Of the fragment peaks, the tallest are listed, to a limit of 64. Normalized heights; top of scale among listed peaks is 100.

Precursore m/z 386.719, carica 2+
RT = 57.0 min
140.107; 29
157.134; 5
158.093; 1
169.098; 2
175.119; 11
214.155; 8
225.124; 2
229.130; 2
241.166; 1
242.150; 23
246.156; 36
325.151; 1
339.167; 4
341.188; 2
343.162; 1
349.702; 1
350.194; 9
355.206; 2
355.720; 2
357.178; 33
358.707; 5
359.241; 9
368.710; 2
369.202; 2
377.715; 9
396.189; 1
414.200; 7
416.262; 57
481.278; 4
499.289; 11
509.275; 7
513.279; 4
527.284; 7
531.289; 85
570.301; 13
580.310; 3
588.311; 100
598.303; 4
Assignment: K(prop)GDGIAR [tentative] / (prop)-KGDGIAR [tentative]
These differ only in where the modification sits.
Ion assignments, assuming the first:
- y1, 175.12
- y2, 246.16
- y3, 359.24
- y4, 416.26
- y5, 531.29
- y6, 588.31
- b2, 242.15
- b3, 357.18
- b4, 414.20
- b5, 527.28
- y1-NH3, 158.09
- y2-NH3, 229.13
- y5-H2O, 513.28
- y6-H2O, 570.30
- b2-NH3, 225.12
- b3-H2O, 339.17
- b4-H2O, 396.19
- b5-H2O, 509.28
- b6-H2O, 580.31
- a1, 157.13
- a2, 214.16
- a5, 499.29
- precursor-H2O^2, 377.72
- internal GDGI, 343.16

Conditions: Recorded for this sample: organism: Acanthamoeba castellanii; extract: acid-extracted histones. Protein cleavage by trypsin. Instrument: Orbitrap Fusion Lumos (fragmentation by CID).